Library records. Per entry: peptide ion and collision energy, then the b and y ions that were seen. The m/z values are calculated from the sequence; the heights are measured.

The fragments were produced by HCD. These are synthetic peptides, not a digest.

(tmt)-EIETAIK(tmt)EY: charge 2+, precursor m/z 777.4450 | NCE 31
- (359.2128,85) <b1>
- (472.2969,48) <b2>
- (601.3395,70) <b3>
- (622.3867,60) <b7^2>
- (668.3817,63) <y3>
- (686.9080,100) <b8^2>
- (702.3871,39) <b4>
- (773.4243,69) <b5>
- (781.4657,40) <y4>
- (852.5028,35) <y5>
- (886.5083,65) <b6>
- (953.5505,60) <y6>
- (1082.5931,60) <y7>
- (1195.6771,63) <y8>

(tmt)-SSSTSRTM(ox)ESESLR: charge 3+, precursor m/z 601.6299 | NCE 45
- (175.1190,100) <y1>
- (288.2030,15) <y2>
- (317.2022,16) <b1>
- (375.2350,44) <y3>
- (404.2343,24) <b2>
- (418.2272,24) <b6^2>
- (491.2663,26) <b3>
- (504.2776,13) <y4>
- (591.3097,46) <y5>
- (592.3140,50) <b4>
- (679.3460,28) <b5>
- (720.3522,27) <y6>

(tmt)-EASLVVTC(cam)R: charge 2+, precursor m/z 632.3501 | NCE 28
- (175.1190,82) <y1>
- (335.1496,12) <y2>
- (359.2128,69) <b1>
- (430.2499,31) <b2>
- (436.1973,16) <y3>
- (517.2819,35) <b3>
- (535.2657,19) <y4>
- (630.3660,65) <b4>
- (634.3341,29) <y5>
- (729.4344,100) <b5>
- (747.4182,9) <y6>
- (828.5028,73) <b6>
- (834.4502,26) <y7>
- (905.4873,64) <y8>
- (929.5505,33) <b7>
- (1089.5812,17) <b8>

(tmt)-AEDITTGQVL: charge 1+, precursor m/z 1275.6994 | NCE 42
- (301.2073,16) <b1>
- (430.2499,18) <b2>
- (545.2769,100) <b3>
- (658.3609,10) <b4>
- (759.4086,6) <b5>
- (860.4563,2) <b6>
- (917.4777,2) <b7>

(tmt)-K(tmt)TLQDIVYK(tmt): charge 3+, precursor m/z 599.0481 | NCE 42
- (294.2177,4) <b1^2>
- (344.7415,12) <b2^2>
- (376.2757,22) <y1>
- (401.2836,10) <b3^2>
- (465.3128,8) <b4^2>
- (522.8263,100) <b5^2>
- (539.3391,31) <y2>
- (579.3683,14) <b6^2>
- (587.4281,4) <b1>
- (628.9026,7) <b7^2>
- (638.4075,19) <y3>
- (688.4758,2) <b2>
- (751.4915,11) <y4>
- (801.5599,3) <b3>
- (866.5185,6) <y5>
- (994.5771,4) <y6>
- (1044.6454,10) <b5>
- (1157.7294,3) <b6>
- (1208.7089,2) <y8>

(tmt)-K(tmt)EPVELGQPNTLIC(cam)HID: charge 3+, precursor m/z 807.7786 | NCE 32
- (247.1288,3) <y2>
- (294.2177,2) <b1^2>
- (358.7390,18) <b2^2>
- (384.1878,26) <y3>
- (456.7996,13) <b4^2>
- (521.3209,34) <b5^2>
- (541.7686,5) <y9^2>
- (544.2184,24) <y4>
- (577.8629,22) <b6^2>
- (587.4281,5) <b1>
- (606.3737,23) <b7^2>
- (657.3025,5) <y5>
- (670.4030,100) <b8^2>
- (716.4707,6) <b2>
- (718.9293,1) <b9^2>
- (770.3865,2) <y6>
- (775.9507,18) <b10^2>
- (826.4746,35) <b11^2>
- (883.0167,23) <b12^2>
- (912.5919,2) <b4>
- (939.5587,17) <b13^2>
- (985.4772,1) <y8>
- (1019.5740,9) <b14^2>
- (1041.6345,5) <b5>
- (1082.5299,11) <y9>
- (1154.7185,3) <b6>
- (1211.7400,5) <b7>
- (1267.6100,2) <y11>
- (1339.7986,15) <b8>

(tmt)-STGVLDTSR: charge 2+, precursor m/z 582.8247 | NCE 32
- (175.1190,25) <y1>
- (262.1510,4) <y2>
- (317.2022,11) <b1>
- (363.1987,99) <y3>
- (418.2499,5) <b2>
- (475.2714,6) <b3>
- (478.2256,3) <y4>
- (574.3398,37) <b4>
- (591.3097,3) <y5>
- (687.4238,16) <b5>
- (690.3781,1) <y6>
- (747.3995,8) <y7>
- (802.4508,100) <b6>
- (848.4472,12) <y8>
- (903.4985,10) <b7>
- (990.5305,11) <b8>

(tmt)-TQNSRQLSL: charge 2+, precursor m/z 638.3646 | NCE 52
- (132.1019,28) <y1>
- (219.1339,32) <y2>
- (331.2179,90) <b1>
- (332.2180,11) <y3>
- (408.7299,17) <b5^2>
- (409.2299,8) <y7^2>
- (459.2765,100) <b2>
- (460.2766,24) <y4>
- (472.7592,3) <b6^2>
- (529.3012,7) <b7^2>
- (573.3194,79) <b3>
- (660.3514,44) <b4>
- (816.4525,8) <b5>
- (817.4526,9) <y7>
- (945.5112,4) <y8>

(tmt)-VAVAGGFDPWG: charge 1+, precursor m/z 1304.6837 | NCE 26
- (329.2386,3) <b1>
- (359.1714,3) <y3>
- (400.2757,4) <b2>
- (474.1983,1) <y4>
- (499.3441,10) <b3>
- (570.3813,12) <b4>
- (627.4027,4) <b5>
- (684.4242,5) <b6>
- (806.3468,2) <y8>
- (831.4926,11) <b7>
- (946.5195,100) <b8>
- (976.4523,2) <y10>
- (1043.5723,2) <b9>
- (1229.6516,7) <b10>